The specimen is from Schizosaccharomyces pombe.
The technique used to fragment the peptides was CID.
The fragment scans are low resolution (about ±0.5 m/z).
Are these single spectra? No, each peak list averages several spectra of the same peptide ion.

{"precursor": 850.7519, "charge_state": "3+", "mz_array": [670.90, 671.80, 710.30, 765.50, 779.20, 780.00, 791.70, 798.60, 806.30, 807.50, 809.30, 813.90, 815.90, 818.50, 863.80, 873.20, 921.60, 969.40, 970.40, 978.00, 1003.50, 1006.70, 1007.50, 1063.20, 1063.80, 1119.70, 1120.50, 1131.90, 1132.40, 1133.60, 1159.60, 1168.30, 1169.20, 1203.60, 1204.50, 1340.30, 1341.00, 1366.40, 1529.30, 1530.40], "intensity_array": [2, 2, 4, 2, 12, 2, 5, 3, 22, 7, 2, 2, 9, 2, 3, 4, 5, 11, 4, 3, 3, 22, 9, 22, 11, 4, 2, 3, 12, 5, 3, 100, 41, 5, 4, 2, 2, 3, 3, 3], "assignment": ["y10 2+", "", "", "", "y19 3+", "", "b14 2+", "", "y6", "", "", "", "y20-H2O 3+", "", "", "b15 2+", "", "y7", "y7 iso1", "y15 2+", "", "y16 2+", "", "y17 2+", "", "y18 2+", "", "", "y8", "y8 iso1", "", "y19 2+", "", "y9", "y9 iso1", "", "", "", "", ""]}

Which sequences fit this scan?
SKPIIGIDAWEHAYYPQYENR [0.99]

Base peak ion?
The signal at m/z 1168.30 corresponds to y19 2+, namely the last 19 residues (PIIGIDAWEHAYYPQYENR), charge 2+.

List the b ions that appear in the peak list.
b14 and b15.